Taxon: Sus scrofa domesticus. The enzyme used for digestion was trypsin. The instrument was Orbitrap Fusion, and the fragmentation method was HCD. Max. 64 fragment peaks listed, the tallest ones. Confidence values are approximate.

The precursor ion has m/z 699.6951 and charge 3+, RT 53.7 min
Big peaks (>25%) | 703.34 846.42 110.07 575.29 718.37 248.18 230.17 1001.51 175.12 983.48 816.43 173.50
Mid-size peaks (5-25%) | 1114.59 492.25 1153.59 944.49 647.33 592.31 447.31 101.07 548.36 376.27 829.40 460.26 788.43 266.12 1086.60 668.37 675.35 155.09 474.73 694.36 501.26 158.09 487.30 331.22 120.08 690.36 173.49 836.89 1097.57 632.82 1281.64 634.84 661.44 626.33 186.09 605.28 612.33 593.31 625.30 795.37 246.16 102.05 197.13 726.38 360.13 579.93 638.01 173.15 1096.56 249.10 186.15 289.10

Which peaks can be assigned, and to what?
175.12 → y1
246.16 → y2
487.30 → y4
647.33 → y5
718.37 → y6
846.42 → y7
983.48 → y8
492.25 → y8 2+
1096.56 → y9
1153.59 → y10
1281.64 → y11
331.22 → b1
460.26 → b2
575.29 → b3
703.34 → b4
816.43 → b5
944.49 → b6
1001.51 → b7
1114.59 → b8
626.33 → b9 2+
690.36 → b10 2+
158.09 → y1-NH3
829.40 → y7-NH3
632.82 → y11-NH3 2+
1097.57 → b8-NH3
675.35 → a4
788.43 → a5
1086.60 → a8
186.09 → int(QG)
266.12 → int(HQ)
289.10 → int(C[Carbamidomethyl]Q)
360.13 → int(QAC[Carbamidomethyl])
101.07 → Q immonium
102.05 → E immonium
110.07 → H immonium
230.17 → whole tag

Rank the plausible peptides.
#1 [TMT6plex]-TEDQIQGLHQAC[Carbamidomethyl]QLAR - 99%